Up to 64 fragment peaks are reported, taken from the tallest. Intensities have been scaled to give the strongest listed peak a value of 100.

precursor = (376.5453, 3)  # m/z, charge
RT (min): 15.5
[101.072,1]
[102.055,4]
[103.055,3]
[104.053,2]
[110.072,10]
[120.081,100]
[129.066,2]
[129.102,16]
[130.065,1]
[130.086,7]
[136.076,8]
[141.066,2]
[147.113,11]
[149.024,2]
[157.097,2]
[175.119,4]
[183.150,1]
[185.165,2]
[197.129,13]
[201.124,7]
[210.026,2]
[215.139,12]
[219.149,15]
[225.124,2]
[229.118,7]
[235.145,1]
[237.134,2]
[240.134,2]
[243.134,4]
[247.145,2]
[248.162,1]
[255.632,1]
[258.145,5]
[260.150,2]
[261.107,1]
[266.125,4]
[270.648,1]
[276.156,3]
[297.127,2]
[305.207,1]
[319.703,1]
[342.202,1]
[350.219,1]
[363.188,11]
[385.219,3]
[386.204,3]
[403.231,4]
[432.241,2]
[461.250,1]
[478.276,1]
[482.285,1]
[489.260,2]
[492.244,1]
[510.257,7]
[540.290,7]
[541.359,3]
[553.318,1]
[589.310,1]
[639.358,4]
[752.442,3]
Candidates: {"FVELVHQQK": "almost certain"}
Mods: none; Theoretical neutral mass: 1126.6135 Da; Mass error: +0.5 ppm; Explained intensity: 73%; Cleavages seen: 6 of 8; Protein's organism: Homo sapiens; Neutral mass: 1126.614 Da
Ion assignments:
m/z 147.113: y1
m/z 403.231: y3
m/z 540.290: y4
m/z 270.648: y4²⁺
m/z 639.358: y5
m/z 752.442: y6
m/z 247.145: b2
m/z 129.102: y1-H2O
m/z 130.086: y1-NH3
m/z 258.145: y2-NH3
m/z 385.219: y3-H2O
m/z 386.204: y3-NH3
m/z 432.241: y7-H2O²⁺
m/z 219.149: a2
m/z 201.124: internal VE-CO
m/z 215.139: internal EL-CO
m/z 225.124: internal EL-H2O
m/z 229.118: internal VE
m/z 237.134: internal VH
m/z 243.134: internal EL
m/z 266.125: internal HQ
m/z 342.202: internal VEL
m/z 350.219: internal LVH
m/z 478.276: internal LVHQ
m/z 101.072: immonium Q
m/z 102.055: immonium E
m/z 110.072: immonium H
m/z 120.081: immonium F

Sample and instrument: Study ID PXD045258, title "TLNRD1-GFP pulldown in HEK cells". Material from Homo sapiens was analysed. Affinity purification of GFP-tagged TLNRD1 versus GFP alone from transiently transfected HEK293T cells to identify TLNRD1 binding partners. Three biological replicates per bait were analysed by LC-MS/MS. Sample conditions: strain: HEK293T; material: cell lysate; genotype: transient expression of GFP; treatment: GFP bait (control); medium: DMEM with 10% fetal bovine serum; extract: GFP-Trap pulldown. Protein digestion was performed with trypsin. MS instrument: Orbitrap Fusion Lumos | fragmentation: HCD.